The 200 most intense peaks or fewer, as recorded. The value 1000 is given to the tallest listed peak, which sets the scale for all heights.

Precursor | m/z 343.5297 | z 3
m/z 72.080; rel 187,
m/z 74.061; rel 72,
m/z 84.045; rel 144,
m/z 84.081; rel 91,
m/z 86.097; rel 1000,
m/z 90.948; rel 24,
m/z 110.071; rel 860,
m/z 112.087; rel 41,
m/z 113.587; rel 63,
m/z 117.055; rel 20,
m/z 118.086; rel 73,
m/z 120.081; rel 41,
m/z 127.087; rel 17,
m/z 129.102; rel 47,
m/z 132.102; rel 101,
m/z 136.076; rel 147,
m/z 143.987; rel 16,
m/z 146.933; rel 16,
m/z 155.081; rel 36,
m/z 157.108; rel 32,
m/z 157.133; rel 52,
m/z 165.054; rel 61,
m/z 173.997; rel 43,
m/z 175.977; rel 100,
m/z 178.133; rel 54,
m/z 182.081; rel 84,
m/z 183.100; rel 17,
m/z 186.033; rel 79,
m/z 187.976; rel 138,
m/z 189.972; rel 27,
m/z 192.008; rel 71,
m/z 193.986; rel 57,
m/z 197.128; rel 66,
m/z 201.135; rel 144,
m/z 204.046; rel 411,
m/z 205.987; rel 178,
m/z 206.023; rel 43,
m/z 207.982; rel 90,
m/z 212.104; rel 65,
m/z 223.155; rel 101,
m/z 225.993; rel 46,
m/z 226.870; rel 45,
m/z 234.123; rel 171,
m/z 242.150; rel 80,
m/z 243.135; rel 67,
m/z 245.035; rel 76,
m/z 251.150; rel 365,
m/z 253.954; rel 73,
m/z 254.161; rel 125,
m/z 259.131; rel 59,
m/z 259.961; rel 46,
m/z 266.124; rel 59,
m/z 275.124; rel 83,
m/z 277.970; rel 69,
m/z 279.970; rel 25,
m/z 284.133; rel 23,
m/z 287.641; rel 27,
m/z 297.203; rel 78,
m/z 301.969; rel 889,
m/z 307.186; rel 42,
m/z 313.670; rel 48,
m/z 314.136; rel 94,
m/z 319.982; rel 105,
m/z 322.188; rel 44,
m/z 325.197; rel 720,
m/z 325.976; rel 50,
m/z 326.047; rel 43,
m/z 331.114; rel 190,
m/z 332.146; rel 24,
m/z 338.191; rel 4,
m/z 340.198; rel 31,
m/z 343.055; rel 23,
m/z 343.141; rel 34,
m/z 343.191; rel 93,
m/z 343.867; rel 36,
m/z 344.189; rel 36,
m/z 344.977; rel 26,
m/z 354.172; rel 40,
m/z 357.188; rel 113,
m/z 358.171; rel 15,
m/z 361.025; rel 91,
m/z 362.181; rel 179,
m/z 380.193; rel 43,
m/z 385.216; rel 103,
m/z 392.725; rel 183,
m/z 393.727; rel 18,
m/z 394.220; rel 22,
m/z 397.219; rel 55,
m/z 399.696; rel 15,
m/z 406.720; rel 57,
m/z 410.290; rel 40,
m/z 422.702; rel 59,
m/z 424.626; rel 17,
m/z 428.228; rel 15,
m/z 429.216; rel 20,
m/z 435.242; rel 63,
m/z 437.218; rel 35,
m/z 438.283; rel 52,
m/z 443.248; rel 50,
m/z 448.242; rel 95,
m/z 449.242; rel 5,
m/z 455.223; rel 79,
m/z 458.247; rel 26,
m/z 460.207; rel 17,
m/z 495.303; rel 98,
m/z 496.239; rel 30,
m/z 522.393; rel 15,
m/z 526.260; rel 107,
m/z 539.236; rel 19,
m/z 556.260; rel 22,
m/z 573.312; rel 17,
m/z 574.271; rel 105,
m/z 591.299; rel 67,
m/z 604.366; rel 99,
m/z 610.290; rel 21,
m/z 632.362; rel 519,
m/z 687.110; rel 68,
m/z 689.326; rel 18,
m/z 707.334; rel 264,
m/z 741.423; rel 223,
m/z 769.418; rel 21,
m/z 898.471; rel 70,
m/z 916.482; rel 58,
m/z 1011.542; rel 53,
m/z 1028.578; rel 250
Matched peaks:
| m/z | ion |
|---|---|
| 132.102 | y(1) +L |
| 397.219 | y(3) +HQ |
| 591.299 | y(5) +GH |
| 254.161 | b(2) +RP |
| 325.197 | b(3) +A |
| 438.283 | b(4) +L |
| 495.303 | b(5) +G |
| 632.362 | b(6) +H |
| 769.418 | b(7) +H |
| 385.216 | b(7)++ |
| 242.150 | y(2)-H2O |
| 243.135 | y(2)-NH3 |
| 380.193 | y(3)-NH3 |
| 259.131 | y(4)-NH3++ |
| 574.271 | y(5)-NH3 |
| 287.641 | y(5)-NH3++ |
| 428.228 | y(8)-NH3++ |
| 307.186 | b(3)-H2O |
| 297.203 | a(3) |
| 410.290 | a(4) |
| 604.366 | a(6) |
| 741.423 | a(7) |
| 1028.578 | precursor |
| 332.146 | internal-GHH |
| 460.207 | internal-GHHQ |
| 84.045 | imm(Q-NH3) |
| 86.097 | imm(L/I) |
| 110.071 | imm(H) |
| 112.087 | imm(R-NH3) |
Sequence: RPALGHHQL
How sure: confident, 99%
Next best: none close
Modified residues: none; Chemical formula: C45H73N17O11; Theoretical neutral mass: 1027.5675 Da; Bond coverage: 7 of 8; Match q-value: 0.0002; From protein: Leucine-rich repeat serine/threonine-protein kinase 1 (LRRK1, Q38SD2); Protein's organism: Homo sapiens; Neutral mass: 1027.567 Da

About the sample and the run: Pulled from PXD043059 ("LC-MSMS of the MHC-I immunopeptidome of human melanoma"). The sample is from Homo sapiens. Tissue or cell lysis in CHAPS buffer, MHC I immunoprecipitation with W6/32 antibody beads, acid elution, C18 stage-tip peptide isolation; nanoLC-MS/MS on Orbitrap (Q Exactive HF / HF-X), positive mode, data-dependent acquisition. The peptides were analyzed without enzymatic digestion.